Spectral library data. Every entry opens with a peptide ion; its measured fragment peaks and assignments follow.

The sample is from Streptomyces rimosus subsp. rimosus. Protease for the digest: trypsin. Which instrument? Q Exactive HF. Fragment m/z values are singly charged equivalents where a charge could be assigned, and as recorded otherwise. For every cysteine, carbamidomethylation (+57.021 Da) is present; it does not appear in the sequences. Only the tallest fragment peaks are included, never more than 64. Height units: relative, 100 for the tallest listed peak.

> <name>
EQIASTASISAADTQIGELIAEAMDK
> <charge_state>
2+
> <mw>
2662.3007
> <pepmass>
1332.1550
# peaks
2663.392 [100] | 1762.869 [68] "y17" | 1076.533 [41] "y10"
353.183 [27] "b3-H2O" | 664.295 [25] "y6" | 1418.730 [24] "y13"
258.109 [21] "b2" | 1963.992 [19] | 191.082 [17]
777.386 [17] "y7" | 1533.753 [16] "y14" | 665.320 [15]
1604.797 [14] "y15" | 240.099 [14] "b2-H2O" | 424.221 [14] "b4-H2O"
1675.837 [14] "y16" | 1962.960 [14] "y19" | 464.219 [13] "y4"
1875.941 [13] "y18" | 371.194 [10] "b3" | 890.471 [10] "y8"
770.364 [10] "b8-H2O" | 1147.578 [9] | 1886.957 [9] "b19"
1189.624 [8] "y11" | 612.299 [8] "b6-H2O" | 511.255 [8] "b5-H2O"
593.259 [7] "y5" | 865.438 [7] | 1511.743 [7]
1745.827 [6] "y17-NH3" | 545.289 [6] | 226.119 [6]
442.234 [6] "b4" | 1493.744 [6] | 212.103 [5]
393.182 [5] "y3" | 687.336 [5] | 842.406 [5]
986.485 [5] | 241.083 [5] "b2-NH3" | 600.303 [5]
329.145 [5] | 2035.027 [5] | 759.236 [5]
1266.626 [4] | 752.357 [4] | 684.346 [4]
1099.588 [4] | 513.268 [4] | 1710.785 [4]
1089.499 [4] | 262.141 [4] "y2" | 793.783 [4]
183.150 [4] | 529.265 [4] "b5" | 647.658 [4]
644.294 [3] | 742.401 [3] | 624.346 [3]
341.181 [3] | 594.292 [3] | 234.867 [3]
495.254 [3]
Est. probability: 99%

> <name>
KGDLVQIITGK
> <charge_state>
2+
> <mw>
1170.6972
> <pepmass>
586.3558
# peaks
84.082 [100] "K-NH3 immonium" | 86.097 [85] "L/I immonium" | 129.103 [70] "y1-H2O"
305.183 [57] "y3" | 204.135 [42] "y2" | 1172.714 [41]
754.449 [31] "b7" | 641.367 [28] "b6" | 147.113 [26] "y1"
1043.613 [24] "y10" | 418.268 [21] "y4" | 186.124 [16] "b2"
175.120 [15] | 130.087 [14] "y1-NH3" | 867.534 [13] "b8"
1154.683 [12] | 758.481 [11] "y7" | 659.409 [11] "y6"
513.309 [11] "b5" | 360.105 [11] | 120.081 [11]
301.152 [10] "b3" | 341.220 [10] "internal-LVQ" | 624.337 [10] "b6-NH3"
626.351 [10] | 1279.636 [10] | 531.353 [9] "y5"
737.428 [9] "b7-NH3" | 342.094 [9] | 201.124 [9] "internal-DL-CO"
243.134 [9] | 110.072 [8] | 101.108 [8] "a1"
726.452 [8] "a7" | 272.173 [8] | 199.181 [7] "internal-II-CO"
485.311 [7] "a5" | 228.135 [7] "internal-VQ" | 136.076 [7]
242.151 [7] "internal-QI" | 986.595 [7] "y9" | 101.072 [7] "Q immonium"
215.140 [7] "internal-IT" | 1208.602 [7] | 231.114 [6]
871.566 [6] "y8" | 385.212 [6] "internal-GDLV" | 414.239 [6] "b4"
299.173 [6] | 284.125 [6] "b3-NH3" | 968.580 [5] "b9"
286.141 [5] "internal-GDL" | 229.118 [5] "internal-DL" | 84.045 [5] "Q-NH3 immonium"
1328.683 [5] | 386.244 [5] "a4" | 1136.692 [5]
169.098 [5] "b2-NH3" | 344.146 [4] | 197.129 [4] "internal-IT-H2O"
397.211 [4] "b4-NH3" | 255.147 [4] | 473.190 [4]
227.176 [4] "internal-II"
Est. probability: 99%